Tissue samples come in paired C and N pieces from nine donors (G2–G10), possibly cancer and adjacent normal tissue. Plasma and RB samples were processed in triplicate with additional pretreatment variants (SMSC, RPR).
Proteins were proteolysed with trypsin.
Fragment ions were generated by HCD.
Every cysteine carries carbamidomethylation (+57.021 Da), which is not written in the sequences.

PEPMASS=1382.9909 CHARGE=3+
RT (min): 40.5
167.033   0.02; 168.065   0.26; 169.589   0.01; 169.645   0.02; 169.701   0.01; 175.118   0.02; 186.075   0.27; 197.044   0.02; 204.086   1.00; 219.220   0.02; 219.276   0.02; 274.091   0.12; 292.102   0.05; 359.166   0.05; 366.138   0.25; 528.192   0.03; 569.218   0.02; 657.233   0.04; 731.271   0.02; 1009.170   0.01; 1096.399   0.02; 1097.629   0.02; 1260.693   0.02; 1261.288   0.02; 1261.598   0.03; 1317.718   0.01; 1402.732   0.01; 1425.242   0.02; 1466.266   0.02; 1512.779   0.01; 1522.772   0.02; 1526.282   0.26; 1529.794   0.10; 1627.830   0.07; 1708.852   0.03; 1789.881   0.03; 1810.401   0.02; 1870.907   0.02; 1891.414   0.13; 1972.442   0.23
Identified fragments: [(175.118, "y1+"), (359.166, "b3+"), (1097.629, "b10+"), (1260.693, "b11+"), (1317.718, "b12+"), (1529.794, "b14+"), (1512.779, "b14-NH3+"), (168.065, "ox HexNAc-2H2O"), (186.075, "ox HexNAc-H2O"), (204.086, "ox HexNAc"), (366.138, "ox HexHexNAc"), (528.192, "ox Hex2HexNAc"), (1526.282, "Y1++"), (1627.830, "Y2++"), (1708.852, "Y3++"), (1789.881, "Y4++"), (1870.907, "Y5++")]
Possible sequences:
* RSDSVILNVLYGPDAPTISPLNTSYR with an N-glycan of about 1298 Da, composition not settled: 0.90
Measured neutral mass: 4145.951 Da